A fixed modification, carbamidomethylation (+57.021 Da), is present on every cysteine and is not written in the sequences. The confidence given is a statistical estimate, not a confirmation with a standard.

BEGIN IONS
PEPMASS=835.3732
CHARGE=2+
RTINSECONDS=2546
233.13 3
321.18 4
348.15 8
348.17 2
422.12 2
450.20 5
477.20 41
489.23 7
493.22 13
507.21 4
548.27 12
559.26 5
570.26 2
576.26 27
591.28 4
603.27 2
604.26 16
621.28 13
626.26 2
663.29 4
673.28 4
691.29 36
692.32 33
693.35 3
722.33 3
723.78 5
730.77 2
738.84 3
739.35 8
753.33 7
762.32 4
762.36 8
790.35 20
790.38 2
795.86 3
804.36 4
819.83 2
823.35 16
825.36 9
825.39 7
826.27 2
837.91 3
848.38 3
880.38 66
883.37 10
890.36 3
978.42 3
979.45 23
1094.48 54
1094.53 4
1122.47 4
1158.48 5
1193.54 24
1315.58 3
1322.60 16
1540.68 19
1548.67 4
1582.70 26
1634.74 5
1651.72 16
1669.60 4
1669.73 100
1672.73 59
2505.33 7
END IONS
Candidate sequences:
  SPYEVDVGMAQGDSSK, probability 99%
Modifications: none
Error: +1.0 ppm
Bond coverage: 11 of 15
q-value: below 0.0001
Order not shown by the fragments: P2-Y3, G12-D13, S14-K16
Interpreted peaks: 321.18 [y3], 348.15 [b3], 477.20 [b4], 489.23 [int PYEV], 493.22 [y5], 548.27 [a5], 576.26 [b5], 603.27 [y6-H2O], 604.26 [int PYEVD], 621.28 [y6], 663.29 [a6], 673.28 [b6-H2O], 691.29 [b6], 692.32 [y7], 762.36 [a7], 790.35 [b7], 823.35 [y8], 880.38 [y9], 978.42 [b9], 979.45 [y10], 1094.48 [y11], 1193.54 [y12], 1322.60 [y13], 1582.70 [y15], 1669.73 [p]

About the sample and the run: The protein sample was treated with trypsin for digestion. MS/MS acquired on timsTOF Pro.